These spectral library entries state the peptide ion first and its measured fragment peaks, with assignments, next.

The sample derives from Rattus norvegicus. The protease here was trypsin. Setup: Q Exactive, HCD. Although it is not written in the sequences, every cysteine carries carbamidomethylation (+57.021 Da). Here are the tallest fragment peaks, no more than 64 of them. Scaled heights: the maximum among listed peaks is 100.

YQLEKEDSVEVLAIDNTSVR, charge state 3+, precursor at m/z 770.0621
147.113/8 | 157.133/9 internal LA-CO | 166.061/14 | 175.119/19 y1 | 181.097/11 | 185.129/7 internal LA | 185.165/7 internal VL-CO | 201.124/9 internal VE-CO
209.140/8 | 213.160/7 internal VL | 215.139/8 | 219.149/12 | 220.107/11 | 229.118/7 internal VE | 237.135/51 | 239.114/6
251.103/7 | 275.103/5 b2-NH3 | 292.129/31 b2 | 314.207/6 | 338.181/10 | 340.187/8 | 361.220/6 y3 | 362.171/7
405.211/6 b3 | 534.253/6 b4 | 559.274/6 | 576.310/30 y5 | 611.282/18 b10++ | 660.820/6 b11++ | 688.314/6 | 691.336/56 y6
698.374/16 | 714.407/10 | 720.364/6 | 804.421/73 y7 | 833.447/7 | 858.436/5 y8-NH3 | 875.457/100 y8 | 926.396/5
928.465/6 | 930.435/10 | 975.499/8 | 988.539/40 y9 | 993.452/11 b8 | 1013.424/10 | 1029.508/6 | 1035.539/9
1077.515/6 | 1087.608/11 y10 | 1088.617/12 y10 iso1 | 1092.528/12 b9 | 1176.500/7 | 1191.555/8 | 1192.568/11 | 1203.556/9 b10-H2O
1221.558/39 b10 | 1291.527/11 | 1292.538/11 | 1320.642/15 b11 | 1321.615/8 | 1329.632/11 | 1330.718/6 | 1457.669/6
How sure: confident, 99%

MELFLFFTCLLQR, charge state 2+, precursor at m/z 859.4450
170.064/2 | 175.119/14 y1 | 188.074/7 | 215.138/3 internal EL-CO | 217.139/2 | 222.323/2 | 233.096/29 a2 | 233.165/20 internal LF-CO
243.134/7 internal EL | 244.063/3 | 251.121/3 | 261.090/100 b2 | 261.159/24 internal LF | 279.116/2 | 300.795/10 | 303.177/9 y2
329.154/5 | 356.159/2 b3-H2O | 364.817/2 | 372.189/4 internal ELF-H2O | 374.174/58 b3 | 374.242/7 internal LFL | 390.202/13 internal ELF | 392.197/3
399.235/2 y3-NH3 | 408.157/5 | 408.228/5 internal FLF | 416.262/7 y3 | 417.947/2 | 428.218/3 | 440.241/2 | 442.236/5
460.743/2 | 476.225/2 | 485.274/3 | 487.258/2 | 493.247/11 a4 | 503.286/3 internal ELFL | 521.242/13 b4 | 529.346/5 y4
589.304/4 | 606.332/4 a5 | 623.289/5 | 634.325/4 b5 | 689.378/12 y5 | 790.421/34 y6 | 937.491/63 y7 | 937.703/4
1059.102/2 | 1067.534/3 y8-NH3 | 1084.558/97 y8 | 1179.592/3 | 1197.641/50 y9 | 1344.711/27 y10 | 1457.790/7 y11 | 1652.225/2
How sure: confident, 99%